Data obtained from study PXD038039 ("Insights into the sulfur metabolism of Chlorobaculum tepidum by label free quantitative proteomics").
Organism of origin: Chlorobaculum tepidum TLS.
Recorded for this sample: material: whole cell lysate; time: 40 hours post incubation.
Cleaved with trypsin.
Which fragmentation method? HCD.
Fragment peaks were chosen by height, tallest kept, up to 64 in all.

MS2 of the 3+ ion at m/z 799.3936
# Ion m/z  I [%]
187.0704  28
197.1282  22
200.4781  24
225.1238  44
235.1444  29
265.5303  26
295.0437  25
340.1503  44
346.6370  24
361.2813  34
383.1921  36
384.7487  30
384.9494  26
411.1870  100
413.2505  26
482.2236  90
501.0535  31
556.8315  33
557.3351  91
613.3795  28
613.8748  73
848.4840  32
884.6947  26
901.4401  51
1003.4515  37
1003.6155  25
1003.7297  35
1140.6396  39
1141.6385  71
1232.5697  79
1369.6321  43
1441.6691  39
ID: (pyro)-QLDAALVYVAHGNDFFSSGVFR (0.90)
Mods: cyclisation to pyroglutamate on the N-terminus | Theoretical neutral mass: 2395.1597 Da | Share of listed intensity explained: 38% | From protein: Cobalt chelatase CbiK, putative (CT0389, Q8KFD8) | Residues: 175-196 | Taxon: Chlorobaculum tepidum | Neutral mass: 2395.159 Da | Order not shown by the fragments: Q1-L2, V7-A10, G12-R22
Interpreted peaks:
- a2, 197.1282
- b2, 225.1238
- b3, 340.1503
- a4, 383.1921
- b4, 411.1870
- b5, 482.2236
- y16(2+), 901.4401
- y11, 1232.5697
- y12, 1369.6321